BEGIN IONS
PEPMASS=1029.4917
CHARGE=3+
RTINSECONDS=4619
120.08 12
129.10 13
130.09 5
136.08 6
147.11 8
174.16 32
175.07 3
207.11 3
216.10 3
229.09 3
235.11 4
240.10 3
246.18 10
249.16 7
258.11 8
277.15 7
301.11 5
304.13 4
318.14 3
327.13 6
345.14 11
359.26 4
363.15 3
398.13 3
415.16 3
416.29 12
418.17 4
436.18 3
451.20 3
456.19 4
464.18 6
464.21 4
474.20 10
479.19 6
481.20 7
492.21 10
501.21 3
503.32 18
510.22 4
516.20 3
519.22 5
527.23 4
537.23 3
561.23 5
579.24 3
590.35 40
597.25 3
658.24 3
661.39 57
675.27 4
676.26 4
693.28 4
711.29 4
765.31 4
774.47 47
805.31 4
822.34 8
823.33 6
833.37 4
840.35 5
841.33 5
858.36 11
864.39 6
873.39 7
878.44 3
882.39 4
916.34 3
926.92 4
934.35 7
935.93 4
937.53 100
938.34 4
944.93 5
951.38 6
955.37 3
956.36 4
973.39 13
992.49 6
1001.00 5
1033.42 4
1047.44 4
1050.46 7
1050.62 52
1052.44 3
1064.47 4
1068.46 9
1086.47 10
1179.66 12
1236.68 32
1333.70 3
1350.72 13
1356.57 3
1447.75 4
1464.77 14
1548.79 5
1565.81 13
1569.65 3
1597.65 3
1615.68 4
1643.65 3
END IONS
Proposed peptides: {"SSTSFSNFDIGGSSFTNNGEIYLASSGLVK": 0.99}
Modified residues: none | Elemental formula: C135H204N34O49 | Monoisotopic mass: 3085.4516 Da | Precursor error: +0.5 ppm | Cleavages seen: 23 of 29 | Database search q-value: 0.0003 | Taxon: Candida albicans | Order not fixed by the main ion series: T3-S4, G11-F15
Explained peaks:
m/z 937.53: y9
m/z 661.39: y7
m/z 1050.62: y10
m/z 774.47: y8
m/z 590.35: y6
m/z 1236.68: y12
m/z 503.32: y5
m/z 1464.77: y14
m/z 1350.72: y13
m/z 973.39: b9
m/z 1565.81: y15
m/z 129.10: y1-H2O
m/z 1179.66: y11
m/z 120.08: F immonium
m/z 416.29: y4
m/z 858.36: b8
m/z 345.14: b4-H2O
m/z 492.21: b5-H2O
m/z 1086.47: b10
m/z 246.18: y2
m/z 1068.46: b10-H2O
m/z 147.11: y1
m/z 258.11: b3-H2O
m/z 277.15: int IY
m/z 249.16: int IY-CO
m/z 136.08: Y immonium
m/z 464.18: int SNFD
m/z 992.49: y20-NH3^2
m/z 841.33: b8-NH3
m/z 1001.00: y20^2
m/z 301.11: int NGE
m/z 840.35: b8-H2O
m/z 1548.79: y15-NH3
m/z 130.09: y1-NH3
m/z 235.11: int SF
m/z 711.29: b7
m/z 1447.75: y14-NH3
m/z 510.22: b5
m/z 359.26: y3
m/z 956.36: b9-NH3
m/z 693.28: b7-H2O
m/z 579.24: b6-H2O
m/z 207.11: int SF-CO
m/z 363.15: b4
m/z 216.10: int TN
m/z 175.07: b2
m/z 436.18: int SFSN
m/z 229.09: int NN
m/z 1356.57: b14-H2O
m/z 597.25: b6
m/z 415.16: int NNGE
m/z 1333.70: y13-NH3

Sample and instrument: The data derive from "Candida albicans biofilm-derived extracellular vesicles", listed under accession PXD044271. Sampled organism(s): Candida albicans. Cleavage enzyme: trypsin. Instrument | Q Exactive HF.